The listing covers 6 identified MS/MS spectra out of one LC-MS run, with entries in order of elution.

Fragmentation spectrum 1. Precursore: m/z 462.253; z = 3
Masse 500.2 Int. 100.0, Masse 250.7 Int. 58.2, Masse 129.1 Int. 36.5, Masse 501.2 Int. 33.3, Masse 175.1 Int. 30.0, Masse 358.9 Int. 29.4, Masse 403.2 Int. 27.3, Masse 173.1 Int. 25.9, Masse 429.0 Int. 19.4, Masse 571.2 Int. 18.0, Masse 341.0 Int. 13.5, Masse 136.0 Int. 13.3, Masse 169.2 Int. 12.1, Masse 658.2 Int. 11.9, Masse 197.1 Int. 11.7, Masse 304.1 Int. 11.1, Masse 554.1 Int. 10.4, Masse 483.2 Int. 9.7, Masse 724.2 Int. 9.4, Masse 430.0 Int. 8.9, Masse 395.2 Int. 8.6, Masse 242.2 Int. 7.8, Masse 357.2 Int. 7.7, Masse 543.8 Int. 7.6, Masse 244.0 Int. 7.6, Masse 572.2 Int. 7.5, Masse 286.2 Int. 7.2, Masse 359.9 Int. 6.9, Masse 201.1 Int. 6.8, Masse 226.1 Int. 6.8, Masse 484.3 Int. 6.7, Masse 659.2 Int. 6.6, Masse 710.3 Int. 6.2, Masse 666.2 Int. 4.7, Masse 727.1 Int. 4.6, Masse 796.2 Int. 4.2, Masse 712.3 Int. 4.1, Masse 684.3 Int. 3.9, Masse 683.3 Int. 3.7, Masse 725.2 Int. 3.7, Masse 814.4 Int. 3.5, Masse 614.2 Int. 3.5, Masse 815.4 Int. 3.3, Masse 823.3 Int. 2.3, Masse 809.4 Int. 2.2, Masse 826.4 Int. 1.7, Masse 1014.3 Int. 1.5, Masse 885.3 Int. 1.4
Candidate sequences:
  LKELNESAPVER (0.99)
Formula: C59H101N17O21
Calculated mass: 1383.7358 Da
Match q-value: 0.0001
Explained peaks:
ion	m/z
y1	175.1
y2	304.1
y3	403.2
y4	500.2
y4²⁺	250.7
y5	571.2
y6	658.2
b2	242.2
b4	484.3
b7	814.4
b8	885.3
b6-NH3	710.3
y4 isotope	501.2
y6 isotope	659.2

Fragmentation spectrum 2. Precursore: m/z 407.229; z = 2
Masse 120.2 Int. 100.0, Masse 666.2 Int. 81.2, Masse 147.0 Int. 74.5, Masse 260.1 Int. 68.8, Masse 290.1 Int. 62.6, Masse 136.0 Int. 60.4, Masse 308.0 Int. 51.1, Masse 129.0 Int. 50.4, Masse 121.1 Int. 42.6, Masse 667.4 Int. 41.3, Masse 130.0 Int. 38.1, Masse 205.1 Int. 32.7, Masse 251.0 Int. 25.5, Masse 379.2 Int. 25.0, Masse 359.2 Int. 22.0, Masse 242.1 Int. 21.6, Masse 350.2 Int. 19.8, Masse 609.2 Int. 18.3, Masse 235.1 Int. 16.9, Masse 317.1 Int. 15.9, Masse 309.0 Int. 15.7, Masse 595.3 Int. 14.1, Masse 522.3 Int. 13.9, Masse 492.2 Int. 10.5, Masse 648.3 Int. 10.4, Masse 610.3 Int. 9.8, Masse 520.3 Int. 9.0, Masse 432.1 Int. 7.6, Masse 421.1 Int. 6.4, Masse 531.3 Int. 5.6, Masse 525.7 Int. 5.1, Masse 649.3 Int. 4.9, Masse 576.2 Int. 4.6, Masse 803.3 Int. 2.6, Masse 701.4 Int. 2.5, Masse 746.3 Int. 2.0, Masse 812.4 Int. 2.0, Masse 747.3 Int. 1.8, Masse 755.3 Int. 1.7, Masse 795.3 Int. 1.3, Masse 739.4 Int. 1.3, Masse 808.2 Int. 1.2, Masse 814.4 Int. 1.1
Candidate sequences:
  FGSYVLK (0.99)
Formula: C40H60N8O10
Calculated mass: 812.4432 Da
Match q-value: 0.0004
Explained peaks:
ion	m/z
y1	147.0
y2	260.1
y3	359.2
y4	522.3
y5	609.2
y6	666.2
b2	205.1
y1-H2O	129.0
y2-H2O	242.1
y6-H2O	648.3
Y immonium	136.0
y5 isotope	610.3

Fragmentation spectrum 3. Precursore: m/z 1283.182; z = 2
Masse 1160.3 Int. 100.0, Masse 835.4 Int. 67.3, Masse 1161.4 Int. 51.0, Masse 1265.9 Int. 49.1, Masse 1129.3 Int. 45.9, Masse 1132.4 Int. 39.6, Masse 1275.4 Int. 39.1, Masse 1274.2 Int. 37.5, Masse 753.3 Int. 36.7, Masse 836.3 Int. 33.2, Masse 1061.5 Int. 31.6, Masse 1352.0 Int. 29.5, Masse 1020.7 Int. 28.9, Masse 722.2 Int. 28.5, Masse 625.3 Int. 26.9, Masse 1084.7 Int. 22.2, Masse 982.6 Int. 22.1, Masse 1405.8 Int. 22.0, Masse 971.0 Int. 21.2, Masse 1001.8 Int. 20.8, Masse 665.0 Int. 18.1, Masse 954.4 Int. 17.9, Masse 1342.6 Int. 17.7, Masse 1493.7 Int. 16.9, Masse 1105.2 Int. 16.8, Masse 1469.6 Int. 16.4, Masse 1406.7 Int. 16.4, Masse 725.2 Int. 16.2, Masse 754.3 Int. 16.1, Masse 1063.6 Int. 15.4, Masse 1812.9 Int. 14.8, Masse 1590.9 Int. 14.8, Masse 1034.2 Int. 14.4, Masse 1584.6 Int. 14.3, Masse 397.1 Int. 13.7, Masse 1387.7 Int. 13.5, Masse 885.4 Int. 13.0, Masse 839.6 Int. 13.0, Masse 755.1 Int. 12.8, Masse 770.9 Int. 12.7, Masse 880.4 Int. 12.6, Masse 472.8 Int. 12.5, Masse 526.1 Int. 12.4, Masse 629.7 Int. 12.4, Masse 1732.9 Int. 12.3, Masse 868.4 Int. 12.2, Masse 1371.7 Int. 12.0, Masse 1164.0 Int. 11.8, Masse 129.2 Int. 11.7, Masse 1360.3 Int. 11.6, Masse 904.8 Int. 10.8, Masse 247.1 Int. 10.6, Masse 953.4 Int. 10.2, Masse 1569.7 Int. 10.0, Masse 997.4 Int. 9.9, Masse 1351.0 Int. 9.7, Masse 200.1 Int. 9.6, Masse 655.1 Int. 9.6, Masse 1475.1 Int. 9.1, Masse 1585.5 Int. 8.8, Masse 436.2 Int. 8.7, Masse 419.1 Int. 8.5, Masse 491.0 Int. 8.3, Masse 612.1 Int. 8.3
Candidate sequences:
  GHRIEEIPEVPLVVEDKVESYK (0.99)
Formula: C115H185N29O37
Calculated mass: 2564.3486 Da
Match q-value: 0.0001
Explained peaks:
ion	m/z
y3	397.1
y4	526.1
y5	625.3
y6	753.3
y7	868.4
y8	997.4
y11²⁺	655.1
y12	1405.8
b6	722.2
b7	835.4
b9	1061.5
b13	1469.6
b16	1812.9
b17²⁺	971.0
b18²⁺	1020.7
y12-H2O	1387.7
a4	436.2
parent-H2O²⁺	1274.2
y6 isotope	754.3
b7 isotope	836.3
y12 isotope	1406.7

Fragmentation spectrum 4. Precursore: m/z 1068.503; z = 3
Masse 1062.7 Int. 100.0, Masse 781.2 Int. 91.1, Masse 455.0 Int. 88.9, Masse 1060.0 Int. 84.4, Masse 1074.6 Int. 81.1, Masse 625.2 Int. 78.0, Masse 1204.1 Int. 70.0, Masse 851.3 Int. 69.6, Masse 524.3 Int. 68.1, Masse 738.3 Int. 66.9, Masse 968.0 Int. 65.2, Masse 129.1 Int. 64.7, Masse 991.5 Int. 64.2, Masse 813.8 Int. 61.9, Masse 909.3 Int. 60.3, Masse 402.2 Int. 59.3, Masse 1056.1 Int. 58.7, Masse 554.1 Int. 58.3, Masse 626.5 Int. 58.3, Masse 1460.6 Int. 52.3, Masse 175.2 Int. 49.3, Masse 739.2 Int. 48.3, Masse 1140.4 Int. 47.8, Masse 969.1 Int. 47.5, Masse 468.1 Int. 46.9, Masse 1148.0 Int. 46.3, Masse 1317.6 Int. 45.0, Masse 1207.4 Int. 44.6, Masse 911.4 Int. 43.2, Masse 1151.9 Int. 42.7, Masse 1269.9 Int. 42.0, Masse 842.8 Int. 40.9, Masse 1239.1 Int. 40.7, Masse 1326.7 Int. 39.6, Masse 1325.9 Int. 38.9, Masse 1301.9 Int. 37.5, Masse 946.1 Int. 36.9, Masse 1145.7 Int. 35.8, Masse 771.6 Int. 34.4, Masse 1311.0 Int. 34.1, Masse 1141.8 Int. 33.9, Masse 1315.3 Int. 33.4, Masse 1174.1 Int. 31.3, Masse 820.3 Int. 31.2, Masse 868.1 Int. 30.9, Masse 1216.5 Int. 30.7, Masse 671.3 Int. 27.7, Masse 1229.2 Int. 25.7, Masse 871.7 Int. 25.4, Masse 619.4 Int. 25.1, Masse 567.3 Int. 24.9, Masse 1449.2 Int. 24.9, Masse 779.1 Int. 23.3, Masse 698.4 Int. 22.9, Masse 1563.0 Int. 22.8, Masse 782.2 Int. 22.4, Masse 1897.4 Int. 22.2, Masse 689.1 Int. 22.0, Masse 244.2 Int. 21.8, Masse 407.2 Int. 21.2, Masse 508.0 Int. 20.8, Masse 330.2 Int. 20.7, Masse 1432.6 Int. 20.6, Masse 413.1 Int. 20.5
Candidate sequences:
  SDHDVNIQFPDKNDENQDQIIITGYER (0.99)
Formula: C136H207N39O51
Calculated mass: 3202.4803 Da
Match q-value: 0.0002
Explained peaks:
ion	m/z
y1	175.2
y4	524.3
y5	625.2
y6	738.3
y7	851.3
y10	1207.4
y18²⁺	1074.6
y19²⁺	1148.0
y22²⁺	1325.9
b4	455.0
b5	554.1
b7	781.2
b8	909.3
b14²⁺	813.8
y24²⁺ or y12-NH3	1432.6
parent-H2O³⁺	1062.7
b7 isotope	782.2

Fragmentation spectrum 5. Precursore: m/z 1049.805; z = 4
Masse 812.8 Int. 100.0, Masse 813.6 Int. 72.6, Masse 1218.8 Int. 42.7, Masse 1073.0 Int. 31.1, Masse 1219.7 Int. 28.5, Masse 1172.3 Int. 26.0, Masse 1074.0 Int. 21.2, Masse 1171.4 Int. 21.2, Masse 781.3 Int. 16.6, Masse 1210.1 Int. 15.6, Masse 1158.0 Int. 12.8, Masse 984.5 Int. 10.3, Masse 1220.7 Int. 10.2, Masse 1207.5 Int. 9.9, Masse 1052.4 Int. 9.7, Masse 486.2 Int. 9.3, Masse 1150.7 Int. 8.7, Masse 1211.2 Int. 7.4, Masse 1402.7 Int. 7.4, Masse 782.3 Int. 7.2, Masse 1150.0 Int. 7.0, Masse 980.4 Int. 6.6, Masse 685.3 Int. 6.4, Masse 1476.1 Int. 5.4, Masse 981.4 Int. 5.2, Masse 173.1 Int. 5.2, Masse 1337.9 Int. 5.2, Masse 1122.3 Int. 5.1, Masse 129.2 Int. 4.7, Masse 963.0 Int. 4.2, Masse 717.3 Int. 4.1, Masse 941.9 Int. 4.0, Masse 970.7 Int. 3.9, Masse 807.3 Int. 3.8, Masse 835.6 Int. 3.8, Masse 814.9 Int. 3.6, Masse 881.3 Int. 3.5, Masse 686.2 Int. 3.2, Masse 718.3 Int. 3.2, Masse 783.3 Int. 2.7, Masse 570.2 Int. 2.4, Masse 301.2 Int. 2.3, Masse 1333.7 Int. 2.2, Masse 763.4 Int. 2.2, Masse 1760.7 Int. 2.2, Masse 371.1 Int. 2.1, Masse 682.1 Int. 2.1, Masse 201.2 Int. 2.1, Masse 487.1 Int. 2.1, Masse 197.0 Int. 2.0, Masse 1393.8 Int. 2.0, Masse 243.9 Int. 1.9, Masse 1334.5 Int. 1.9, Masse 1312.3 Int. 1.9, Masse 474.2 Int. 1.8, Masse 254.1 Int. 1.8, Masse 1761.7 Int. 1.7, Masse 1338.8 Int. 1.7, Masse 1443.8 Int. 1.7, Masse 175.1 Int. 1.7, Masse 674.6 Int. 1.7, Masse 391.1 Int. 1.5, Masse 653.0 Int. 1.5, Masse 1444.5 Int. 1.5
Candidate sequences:
  AKPSSVDPVVPPIPM[+15.9949]NDPPPGFRDILLREGPEGFAQAIR (0.90)
Formula: C189H299N51O55S
Calculated mass: 4195.1888 Da
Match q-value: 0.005
Explained peaks:
ion	m/z
y1	175.1
y15²⁺	835.6
y22²⁺	1218.8
y22³⁺	812.8
y32³⁺	1171.4
b6	570.2
b7	685.3
b9	881.3
b10	980.4
b17	1760.7
y19²⁺ or y29³⁺	1073.0
b7 isotope	686.2
b10 isotope	981.4
b17 isotope	1761.7

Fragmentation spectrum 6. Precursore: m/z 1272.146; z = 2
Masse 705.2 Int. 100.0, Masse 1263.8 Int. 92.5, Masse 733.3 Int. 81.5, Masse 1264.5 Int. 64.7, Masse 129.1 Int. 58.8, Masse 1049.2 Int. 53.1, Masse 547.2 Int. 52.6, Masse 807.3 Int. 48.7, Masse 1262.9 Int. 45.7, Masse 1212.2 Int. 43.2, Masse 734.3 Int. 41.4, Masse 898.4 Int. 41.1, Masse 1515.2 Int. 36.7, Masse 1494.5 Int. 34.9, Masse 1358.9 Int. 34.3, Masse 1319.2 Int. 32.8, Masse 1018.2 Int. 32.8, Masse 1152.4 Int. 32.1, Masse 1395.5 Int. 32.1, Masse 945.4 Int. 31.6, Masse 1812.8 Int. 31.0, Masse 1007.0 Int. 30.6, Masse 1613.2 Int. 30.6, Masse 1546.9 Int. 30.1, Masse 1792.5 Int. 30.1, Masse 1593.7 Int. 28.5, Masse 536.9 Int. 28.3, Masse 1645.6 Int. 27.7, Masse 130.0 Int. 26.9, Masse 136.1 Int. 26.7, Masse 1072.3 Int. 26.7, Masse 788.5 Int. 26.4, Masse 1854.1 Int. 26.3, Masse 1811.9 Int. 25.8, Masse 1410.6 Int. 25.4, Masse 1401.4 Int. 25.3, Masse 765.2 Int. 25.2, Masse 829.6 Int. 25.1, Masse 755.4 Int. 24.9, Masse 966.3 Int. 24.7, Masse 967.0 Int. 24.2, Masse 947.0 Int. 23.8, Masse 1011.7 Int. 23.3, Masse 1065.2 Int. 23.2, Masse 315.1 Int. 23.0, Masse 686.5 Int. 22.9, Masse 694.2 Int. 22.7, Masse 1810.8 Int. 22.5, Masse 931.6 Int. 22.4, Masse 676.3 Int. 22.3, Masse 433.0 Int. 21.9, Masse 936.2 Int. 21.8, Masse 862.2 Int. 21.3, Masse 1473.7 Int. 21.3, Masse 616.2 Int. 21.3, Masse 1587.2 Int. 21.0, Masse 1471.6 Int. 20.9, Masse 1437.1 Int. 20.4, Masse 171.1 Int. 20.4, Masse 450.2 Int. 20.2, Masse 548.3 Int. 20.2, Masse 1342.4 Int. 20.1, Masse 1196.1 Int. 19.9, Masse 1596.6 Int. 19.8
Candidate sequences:
  [-17.0265]-QLIEEHPNQPLLVLEMENGASAK (0.90)
Formula: C111H179N29O37S
Calculated mass: 2542.2737 Da
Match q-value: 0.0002
Explained peaks:
ion	m/z
y5	433.0
y6	547.2
y7	676.3
y8	807.3
y9	936.2
y10	1049.2
y14	1471.6
y17	1810.8
b6	733.3
b9	1072.3
b12	1395.5
b13	1494.5
y1-H2O	129.1
b4-NH3	450.2
b10-NH3	1152.4
b11-H2O	1264.5
a6	705.2
parent-H2O²⁺	1262.9
parent-NH3²⁺	1263.8
y6 isotope	548.3
b6 isotope	734.3
y17 isotope	1811.9

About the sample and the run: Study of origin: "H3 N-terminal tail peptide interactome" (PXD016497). Sample species: Xenopus laevis. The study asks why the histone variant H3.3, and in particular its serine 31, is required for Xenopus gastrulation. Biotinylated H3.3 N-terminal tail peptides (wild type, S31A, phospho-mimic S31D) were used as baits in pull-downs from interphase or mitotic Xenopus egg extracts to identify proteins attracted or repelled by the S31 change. Sample details: material: egg extract; extract: biotinylated H3.3 N-terminal tail peptide pull-down, streptavidin beads. Proteins were digested with trypsin. Fragment spectra were generated by HCD and measured on Orbitrap Fusion. Low-resolution MS/MS; allow 0.5 m/z on fragment masses.